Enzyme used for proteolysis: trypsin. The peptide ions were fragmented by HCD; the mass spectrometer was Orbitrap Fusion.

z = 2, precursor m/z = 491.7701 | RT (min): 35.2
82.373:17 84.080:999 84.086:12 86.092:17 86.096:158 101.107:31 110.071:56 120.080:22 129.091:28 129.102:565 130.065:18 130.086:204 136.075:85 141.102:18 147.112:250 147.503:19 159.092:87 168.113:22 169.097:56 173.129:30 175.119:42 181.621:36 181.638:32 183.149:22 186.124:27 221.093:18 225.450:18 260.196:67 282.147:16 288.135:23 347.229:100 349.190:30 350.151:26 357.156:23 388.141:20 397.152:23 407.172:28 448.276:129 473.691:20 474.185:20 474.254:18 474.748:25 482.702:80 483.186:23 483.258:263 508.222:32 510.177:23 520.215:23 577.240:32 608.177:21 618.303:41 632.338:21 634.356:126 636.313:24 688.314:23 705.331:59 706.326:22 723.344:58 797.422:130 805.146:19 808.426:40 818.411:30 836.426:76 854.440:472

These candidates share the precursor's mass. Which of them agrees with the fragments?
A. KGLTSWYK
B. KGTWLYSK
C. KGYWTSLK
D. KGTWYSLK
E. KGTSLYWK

KGYWTSLK, labeled C. Count the b and y ions that match: 5 for A, 5 for B, 12 for C, 9 for D and 5 for E.

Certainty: high
Assignments:
| m/z | ion |
|---|---|
| 84.080 | imm(K-NH3) |
| 86.096 | imm(L/I) |
| 101.107 | a1 |
| 129.102 | y1-H2O |
| 130.086 | y1-NH3 |
| 136.075 | imm(Y) |
| 147.112 | y1 |
| 159.092 | imm(W) |
| 168.113 | b2-H2O |
| 169.097 | b2-NH3 |
| 186.124 | b2 |
| 221.093 | GY internal |
| 260.196 | y2 |
| 288.135 | WT internal |
| 347.229 | y3 |
| 349.190 | b3 |
| 350.151 | YW internal |
| 407.172 | GYW internal |
| 448.276 | y4 |
| 483.258 | prec-NH3 2+ |
| 508.222 | GYWT internal |
| 618.303 | b5-H2O |
| 634.356 | y5 |
| 636.313 | b5 |
| 705.331 | b6-H2O |
| 706.326 | b6-NH3 |
| 723.344 | b6 |
| 797.422 | y6 |
| 818.411 | b7-H2O |
| 836.426 | b7 |
| 854.440 | y7 |